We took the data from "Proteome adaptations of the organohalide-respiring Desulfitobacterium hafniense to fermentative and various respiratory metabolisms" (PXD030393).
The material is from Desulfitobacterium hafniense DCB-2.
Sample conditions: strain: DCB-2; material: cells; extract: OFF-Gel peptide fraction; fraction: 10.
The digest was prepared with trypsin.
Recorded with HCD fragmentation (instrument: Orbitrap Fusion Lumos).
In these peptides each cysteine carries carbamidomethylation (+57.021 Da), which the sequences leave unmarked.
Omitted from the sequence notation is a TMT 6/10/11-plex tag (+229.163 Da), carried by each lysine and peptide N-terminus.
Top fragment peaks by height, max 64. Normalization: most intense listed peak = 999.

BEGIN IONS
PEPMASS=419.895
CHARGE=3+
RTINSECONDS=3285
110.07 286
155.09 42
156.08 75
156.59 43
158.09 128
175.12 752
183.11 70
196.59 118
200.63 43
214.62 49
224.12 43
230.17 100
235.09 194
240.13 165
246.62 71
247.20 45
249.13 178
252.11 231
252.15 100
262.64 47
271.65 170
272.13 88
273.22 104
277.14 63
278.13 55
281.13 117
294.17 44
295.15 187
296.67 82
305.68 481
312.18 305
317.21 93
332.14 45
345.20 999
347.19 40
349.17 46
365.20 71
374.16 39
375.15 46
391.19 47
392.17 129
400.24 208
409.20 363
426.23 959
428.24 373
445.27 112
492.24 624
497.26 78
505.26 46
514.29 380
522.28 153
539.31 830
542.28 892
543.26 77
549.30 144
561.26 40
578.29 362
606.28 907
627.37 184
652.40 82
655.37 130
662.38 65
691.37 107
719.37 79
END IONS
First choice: DM(ox)NLLNHR
Est. probability: 0.99
Mods: oxidation on M2
Formula: C49[13C]4H89N16[15N]O16S
Calculated mass: 1256.6498 Da
Backbone bonds with an ion: 7 of 7
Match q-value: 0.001
Protein: RNA-binding protein (Dhaf_1331, B8G269)
Protein's organism: Desulfitobacterium hafniense
Ions assigned: imm H 110.07; y(2)++ 156.59; y(1)-NH3 158.09; y(1) 175.12; int(NH-CO) 224.12; cleaved tag 230.17; int(NH) 252.11; y(2)-H2O 294.17; y(2)-NH3 295.15; y(2) 312.18; a(1) 317.21; b(1) 345.20; int(LNH) 365.20; y(3)-NH3 409.20; y(3) 426.23; b(2)-CH4SO 428.24; b(2) 492.24; y(4)-NH3 522.28; y(4) 539.31; b(7)++ 542.28; a(3) 578.29; b(3) 606.28; y(5) 652.40; b(4)-CH4SO 655.37; a(4) 691.37; b(4) 719.37